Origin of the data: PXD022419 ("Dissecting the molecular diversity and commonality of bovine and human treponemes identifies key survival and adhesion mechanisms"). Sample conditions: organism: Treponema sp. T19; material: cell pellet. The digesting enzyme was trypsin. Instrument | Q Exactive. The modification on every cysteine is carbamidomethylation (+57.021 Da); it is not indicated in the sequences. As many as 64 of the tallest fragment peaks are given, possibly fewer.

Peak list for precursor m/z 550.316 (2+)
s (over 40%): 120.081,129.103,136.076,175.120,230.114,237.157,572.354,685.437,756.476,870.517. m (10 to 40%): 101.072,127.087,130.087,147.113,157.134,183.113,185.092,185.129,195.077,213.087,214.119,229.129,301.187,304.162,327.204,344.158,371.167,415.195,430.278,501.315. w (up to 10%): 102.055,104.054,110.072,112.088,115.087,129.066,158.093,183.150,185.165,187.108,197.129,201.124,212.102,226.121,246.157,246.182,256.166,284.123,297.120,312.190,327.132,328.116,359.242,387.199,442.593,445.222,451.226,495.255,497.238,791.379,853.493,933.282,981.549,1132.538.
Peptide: TQNAIAAALAR 0.99
Elemental formula: C46H82N16O15 | Calculated mass: 1098.6146 Da | From protein: ABC transporter domain-containing protein (HMPREF9195_01006, A0AA87NSM2) | Residues: 119-129 | Precursor neutral mass: 1098.617 Da | Residues the ladder does not order: T1-Q2
Labelled peaks:
101.072,immonium Q
112.088,immonium R-NH3
157.134,int(AI-CO)
158.093,y1-NH3
175.120,y1
185.129,int(AI)
212.102,b2-H2O
213.087,b2-NH3
214.119,int(AAA)
229.129,y2-NH3
230.114,b2
246.157,y2
256.166,int(AIA)
327.132,b3-NH3
327.204,int(AIAA)
344.158,b3
359.242,y3
387.199,a4
415.195,b4
430.278,y4
501.315,y5
572.354,y6
685.437,y7
756.476,y8
853.493,y9-NH3
870.517,y9
981.549,y10-NH3